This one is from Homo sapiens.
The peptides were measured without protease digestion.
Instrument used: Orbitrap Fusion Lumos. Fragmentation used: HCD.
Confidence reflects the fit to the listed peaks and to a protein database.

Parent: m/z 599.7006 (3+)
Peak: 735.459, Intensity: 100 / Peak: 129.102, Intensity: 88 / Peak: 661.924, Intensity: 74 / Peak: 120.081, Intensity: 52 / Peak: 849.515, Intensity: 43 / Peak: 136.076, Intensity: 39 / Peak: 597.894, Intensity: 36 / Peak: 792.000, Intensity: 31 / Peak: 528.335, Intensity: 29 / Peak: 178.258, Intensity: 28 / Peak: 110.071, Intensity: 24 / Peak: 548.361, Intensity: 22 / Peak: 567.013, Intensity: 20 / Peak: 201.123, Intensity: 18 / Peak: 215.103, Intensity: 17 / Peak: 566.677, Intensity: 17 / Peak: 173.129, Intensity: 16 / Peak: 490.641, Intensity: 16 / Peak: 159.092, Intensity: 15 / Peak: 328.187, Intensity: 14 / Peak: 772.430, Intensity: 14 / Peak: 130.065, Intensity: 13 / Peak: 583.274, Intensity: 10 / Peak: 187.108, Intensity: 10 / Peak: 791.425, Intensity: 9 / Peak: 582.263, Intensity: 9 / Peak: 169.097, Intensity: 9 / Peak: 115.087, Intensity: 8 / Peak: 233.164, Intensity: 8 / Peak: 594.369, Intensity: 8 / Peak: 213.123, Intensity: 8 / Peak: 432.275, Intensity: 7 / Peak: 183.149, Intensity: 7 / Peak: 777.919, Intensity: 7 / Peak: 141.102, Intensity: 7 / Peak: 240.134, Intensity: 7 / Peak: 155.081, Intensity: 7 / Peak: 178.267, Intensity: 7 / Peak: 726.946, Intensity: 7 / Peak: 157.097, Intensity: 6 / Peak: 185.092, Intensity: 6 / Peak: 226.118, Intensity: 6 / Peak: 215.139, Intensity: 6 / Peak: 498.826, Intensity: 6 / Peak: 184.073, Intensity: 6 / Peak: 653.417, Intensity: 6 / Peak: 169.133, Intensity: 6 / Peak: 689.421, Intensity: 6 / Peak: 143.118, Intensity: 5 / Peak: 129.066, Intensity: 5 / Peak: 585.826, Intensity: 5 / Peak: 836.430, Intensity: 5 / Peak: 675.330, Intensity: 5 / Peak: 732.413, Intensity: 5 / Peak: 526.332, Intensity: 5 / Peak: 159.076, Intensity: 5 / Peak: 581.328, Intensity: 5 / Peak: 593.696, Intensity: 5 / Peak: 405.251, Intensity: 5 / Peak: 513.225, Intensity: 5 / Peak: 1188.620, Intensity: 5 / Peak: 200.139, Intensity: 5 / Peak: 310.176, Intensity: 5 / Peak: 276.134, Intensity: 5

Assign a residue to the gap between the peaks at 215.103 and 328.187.
Measured gap 113.084 versus residue mass 113.084: a match to leucine or isoleucine (L/I).

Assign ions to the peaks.
498.826 (y9^2); 548.361 (y10^2); 597.894 (y11^2); 661.924 (y12^2); 735.459 (y13^2); 490.641 (y13^3); 792.000 (y14^2); 528.335 (y14^3); 849.515 (y15^2); 566.677 (y15^3); 215.103 (b2); 328.187 (b3); 155.081 (y2-18); 653.417 (y12-17^2); 726.946 (y13-17^2); 310.176 (b3-18); 187.108 (a2); 593.696 (precursor-18^3); 200.139 (int KA); 276.134 (int FQ); 120.081 (Imm-F); 567.013 (y15^3 isotope)

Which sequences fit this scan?
* VDIFQVVKALRKARPG - 99%